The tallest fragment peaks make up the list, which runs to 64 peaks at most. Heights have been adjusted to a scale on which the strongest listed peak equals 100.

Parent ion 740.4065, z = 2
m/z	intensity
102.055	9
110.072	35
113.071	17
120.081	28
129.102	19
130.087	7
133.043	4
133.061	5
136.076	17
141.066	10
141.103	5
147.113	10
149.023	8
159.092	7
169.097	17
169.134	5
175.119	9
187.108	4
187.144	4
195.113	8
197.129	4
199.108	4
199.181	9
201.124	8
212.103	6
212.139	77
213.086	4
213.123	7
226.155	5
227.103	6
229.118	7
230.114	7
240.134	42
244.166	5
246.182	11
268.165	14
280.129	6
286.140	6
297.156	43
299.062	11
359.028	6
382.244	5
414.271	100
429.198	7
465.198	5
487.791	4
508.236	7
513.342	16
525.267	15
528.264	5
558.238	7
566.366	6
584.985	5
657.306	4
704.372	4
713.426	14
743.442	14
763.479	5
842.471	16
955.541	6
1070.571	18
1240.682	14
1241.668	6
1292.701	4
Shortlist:
* [+26.0157]-NVGLDIEAEVPAVK	75%
Precursor neutral mass: 1478.798 Da
Peak annotations:
mz,ion
414.271,y4
212.139,a2
297.156,b3
240.134,b2
129.102,y1-H2O
1070.571,y10
113.071,a1
169.097,PA internal
513.342,y5
842.471,y8
525.267,b5
1240.682,y12
268.165,VPA internal
713.426,y7
246.182,y2
141.066,b1
147.113,y1
102.055,Imm-E
201.124,LD-CO internal
429.198,DIEA internal
229.118,LD internal
130.087,y1-NH3
508.236,b5-NH3
286.140,GLD internal
955.541,y9
280.129,b3-NH3
141.103,PA-CO internal
169.134,VP-CO internal
197.129,VP internal

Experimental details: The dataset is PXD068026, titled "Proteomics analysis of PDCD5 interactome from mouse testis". Sample source (organism): Mus musculus. Experimental condition: material: testis; genotype: wild type; extract: PDCD5 immunoprecipitate. Enzyme used for proteolysis: trypsin. Analysis was carried out on Q Exactive Plus. The software merged each recognised isotope cluster into one peak at charge 1.